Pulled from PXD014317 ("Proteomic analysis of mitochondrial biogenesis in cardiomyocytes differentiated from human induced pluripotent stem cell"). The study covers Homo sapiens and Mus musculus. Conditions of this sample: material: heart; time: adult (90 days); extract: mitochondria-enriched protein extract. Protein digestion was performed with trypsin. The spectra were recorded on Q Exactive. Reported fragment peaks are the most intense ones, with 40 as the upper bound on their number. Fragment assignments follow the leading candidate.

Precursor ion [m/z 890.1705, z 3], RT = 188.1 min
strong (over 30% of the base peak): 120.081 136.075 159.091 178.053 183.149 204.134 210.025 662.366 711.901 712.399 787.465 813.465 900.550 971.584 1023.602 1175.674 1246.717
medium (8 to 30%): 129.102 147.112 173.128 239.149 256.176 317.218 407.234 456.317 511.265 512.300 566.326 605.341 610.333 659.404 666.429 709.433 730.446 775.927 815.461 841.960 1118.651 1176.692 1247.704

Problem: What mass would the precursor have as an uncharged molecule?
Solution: First m/z − 1.00728, then × 3: 2667.490 Da.

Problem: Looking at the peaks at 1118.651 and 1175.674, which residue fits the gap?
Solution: The two peaks differ by 57.023; this matches glycine (G), residue mass 57.021.

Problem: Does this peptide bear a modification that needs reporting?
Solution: Yes, the following: oxidation on M7.

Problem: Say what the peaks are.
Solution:
  147.112 y1
  204.134 y2
  317.218 y3
  659.404 y7
  730.446 y8
  787.465 y9
  900.550 y10
  971.584 y11
  1118.651 y12
  1175.674 y13
  1246.717 y14
  256.176 b2
  666.429 b6
  813.465 b7
  407.234 b7 2+
  1023.602 b9
  512.300 b9 2+
  605.341 b10 2+
  662.366 b11 2+
  711.901 b12 2+
  775.927 b14 2+
  129.102 y1-H2O
  239.149 b2-NH3
  120.081 b2-NH3 2+
  511.265 internal PLWN
  610.333 internal PLWNV
  159.091 imm(W)
  712.399 b12 2+ isotope

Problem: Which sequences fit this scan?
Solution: VRPTVLM(+15.99)PLWNVAGFALGAGTALLGK (very strong)

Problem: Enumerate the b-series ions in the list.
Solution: b2, b6, b7, b9, b10, b11, b12 and b14.

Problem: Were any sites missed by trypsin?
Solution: No missed sites.

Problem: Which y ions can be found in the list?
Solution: y1, y2, y3, y7, y8, y9, y10, y11, y12, y13 and y14.